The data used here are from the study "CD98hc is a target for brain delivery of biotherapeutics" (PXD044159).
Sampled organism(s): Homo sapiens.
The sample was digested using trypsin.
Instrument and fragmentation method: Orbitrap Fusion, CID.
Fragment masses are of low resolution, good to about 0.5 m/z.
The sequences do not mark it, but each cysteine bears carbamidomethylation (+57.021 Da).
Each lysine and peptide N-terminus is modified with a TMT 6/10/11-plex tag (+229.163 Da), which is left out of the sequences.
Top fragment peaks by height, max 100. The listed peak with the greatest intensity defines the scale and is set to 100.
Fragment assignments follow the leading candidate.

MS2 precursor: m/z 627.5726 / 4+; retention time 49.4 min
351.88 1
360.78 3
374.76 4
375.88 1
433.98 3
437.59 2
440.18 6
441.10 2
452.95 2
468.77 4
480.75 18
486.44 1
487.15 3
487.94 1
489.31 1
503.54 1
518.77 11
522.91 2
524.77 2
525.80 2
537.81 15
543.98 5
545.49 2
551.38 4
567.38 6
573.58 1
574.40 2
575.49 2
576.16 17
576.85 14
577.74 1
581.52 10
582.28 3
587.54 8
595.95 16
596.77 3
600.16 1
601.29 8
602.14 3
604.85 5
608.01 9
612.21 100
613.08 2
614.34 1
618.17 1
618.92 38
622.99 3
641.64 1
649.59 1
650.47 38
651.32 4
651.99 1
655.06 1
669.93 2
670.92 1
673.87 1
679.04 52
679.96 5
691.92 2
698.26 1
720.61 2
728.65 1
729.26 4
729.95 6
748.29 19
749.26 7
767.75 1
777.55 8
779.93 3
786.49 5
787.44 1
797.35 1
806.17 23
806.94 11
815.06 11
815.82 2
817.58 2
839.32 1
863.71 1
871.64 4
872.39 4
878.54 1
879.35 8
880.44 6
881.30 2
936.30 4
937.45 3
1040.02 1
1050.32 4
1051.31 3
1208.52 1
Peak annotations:
551.38 → y9 2+
650.47 → y11 2+ +PT
679.04 → y12 2+ +G
729.26 → y13 2+ +T
786.49 → y14 2+ +N
815.06 → y15 2+ +G
601.29 → b4
748.29 → b5 +F
879.35 → b6 +M
936.30 → b7 +G
1050.32 → b8 +N
576.16 → b9 2+ +T
604.85 → b10 2+ +G
480.75 → y13-H2O 3+
777.55 → y14-H2O 2+
518.77 → y14-H2O 3+
806.17 → y15-H2O 2+
537.81 → y15-H2O 3+
595.95 → b10-H2O 2+
602.14 → b4 isotope
749.26 → b5 isotope
937.45 → b7 isotope
1051.31 → b8 isotope
Proposed peptide: GEQGFMGNTGPTGAVGDRGP[Oxidation]K, probable, 90%
PTMs: oxidation on P20
Calculated monoisotopic mass: 2506.2640 Da
Mass error: -1.1 ppm
Intensity explained: 47%
Bonds covered: 8 of 20
From protein: Collagen alpha-2(IV) chain (COL4A2, P08572)
Organism: Homo sapiens